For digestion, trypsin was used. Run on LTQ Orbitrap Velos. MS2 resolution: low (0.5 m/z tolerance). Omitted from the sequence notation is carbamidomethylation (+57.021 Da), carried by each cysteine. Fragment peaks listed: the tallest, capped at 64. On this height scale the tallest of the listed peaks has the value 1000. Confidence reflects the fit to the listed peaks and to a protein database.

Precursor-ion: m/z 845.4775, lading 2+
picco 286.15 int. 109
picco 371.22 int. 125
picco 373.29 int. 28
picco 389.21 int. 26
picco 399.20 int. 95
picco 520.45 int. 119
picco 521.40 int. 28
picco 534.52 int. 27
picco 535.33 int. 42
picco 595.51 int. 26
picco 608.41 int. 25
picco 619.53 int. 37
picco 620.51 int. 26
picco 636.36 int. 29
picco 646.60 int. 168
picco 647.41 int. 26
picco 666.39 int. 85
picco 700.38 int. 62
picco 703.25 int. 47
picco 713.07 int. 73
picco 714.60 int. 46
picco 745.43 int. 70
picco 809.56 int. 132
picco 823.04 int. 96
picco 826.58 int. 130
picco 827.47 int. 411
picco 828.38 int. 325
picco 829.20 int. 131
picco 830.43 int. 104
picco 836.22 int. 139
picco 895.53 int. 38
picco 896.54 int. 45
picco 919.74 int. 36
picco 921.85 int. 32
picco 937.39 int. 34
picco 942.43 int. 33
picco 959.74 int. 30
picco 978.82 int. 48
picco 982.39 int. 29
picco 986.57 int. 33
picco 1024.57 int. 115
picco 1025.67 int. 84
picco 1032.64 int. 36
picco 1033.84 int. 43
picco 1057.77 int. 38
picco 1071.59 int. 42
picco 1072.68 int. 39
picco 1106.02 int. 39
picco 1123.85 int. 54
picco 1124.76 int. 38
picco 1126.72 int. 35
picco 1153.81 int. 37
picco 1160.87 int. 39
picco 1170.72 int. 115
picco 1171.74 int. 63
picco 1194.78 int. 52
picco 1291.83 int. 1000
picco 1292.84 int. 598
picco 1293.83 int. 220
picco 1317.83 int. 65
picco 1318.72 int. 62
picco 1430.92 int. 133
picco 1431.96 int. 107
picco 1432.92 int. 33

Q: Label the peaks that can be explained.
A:
y3	373.29
y4	520.45
y5	619.53
y7	895.53
y8	1024.57
y9	1123.85
y10	1194.78
y11	1291.83
y11++	646.60
b3	286.15
b4	399.20
b7	666.39
b10	1071.59
b11	1170.72
b12	1317.83
b13	1430.92
a4	371.22
a9	896.54
y4 isotope	521.40
y8 isotope	1025.67
y9 isotope	1124.76
b11 isotope	1171.74
y11 isotope	1292.84
b12 isotope	1318.72
b13 isotope	1431.96

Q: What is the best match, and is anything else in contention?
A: IGDIPAVEEFVFLKL
Confidence in the match: almost certain

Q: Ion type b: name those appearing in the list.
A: b3, b4, b7, b10, b11, b12 and b13.

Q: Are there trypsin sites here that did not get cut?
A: Cleavage did not occur after K14; the total is 1.